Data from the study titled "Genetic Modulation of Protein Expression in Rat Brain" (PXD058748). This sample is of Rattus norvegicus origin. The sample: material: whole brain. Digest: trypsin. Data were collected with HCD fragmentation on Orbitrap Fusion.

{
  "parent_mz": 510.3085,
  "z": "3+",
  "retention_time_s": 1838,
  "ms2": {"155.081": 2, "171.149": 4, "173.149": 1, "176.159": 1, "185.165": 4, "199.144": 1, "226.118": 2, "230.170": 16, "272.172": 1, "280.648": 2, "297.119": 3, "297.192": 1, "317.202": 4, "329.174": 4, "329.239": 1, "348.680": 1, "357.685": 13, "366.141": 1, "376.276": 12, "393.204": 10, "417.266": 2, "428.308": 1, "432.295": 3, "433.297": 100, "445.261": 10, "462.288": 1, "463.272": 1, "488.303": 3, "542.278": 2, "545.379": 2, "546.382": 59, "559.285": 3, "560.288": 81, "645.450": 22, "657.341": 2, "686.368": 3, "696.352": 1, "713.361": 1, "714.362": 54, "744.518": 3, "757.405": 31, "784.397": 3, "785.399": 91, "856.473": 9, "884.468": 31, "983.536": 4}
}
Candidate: [TMT6plex]-SQDPGAVVLGK[TMT6plex] (confidence 0.99)
Modifications: a TMT 6/10/11-plex tag on the N-terminus and a TMT 6/10/11-plex tag on K11
Error: +0.7 ppm
Share of listed intensity explained: 89%
From protein: Phospholipid-transporting ATPase (Atp8a1, A6JDA0)
Species: Rattus norvegicus
Neutral mass: 1527.904 Da
Fragment matches: internal-PG at 155.081, internal-VV-CO at 171.149, internal-VV at 199.144, internal-PGA at 226.118, intact tag at 230.170, b1 at 317.202, y1 at 376.276, a2 at 417.266, y2 at 433.297, b2 at 445.261, b3-H2O at 542.278, y3 at 546.382, b3 at 560.288, y4 at 645.450, b4 at 657.341, a5 at 686.368, b5-H2O at 696.352, b5 at 714.362, y5 at 744.518, a6 at 757.405, b6 at 785.399, a7 at 856.473, b7 at 884.468, b8 at 983.536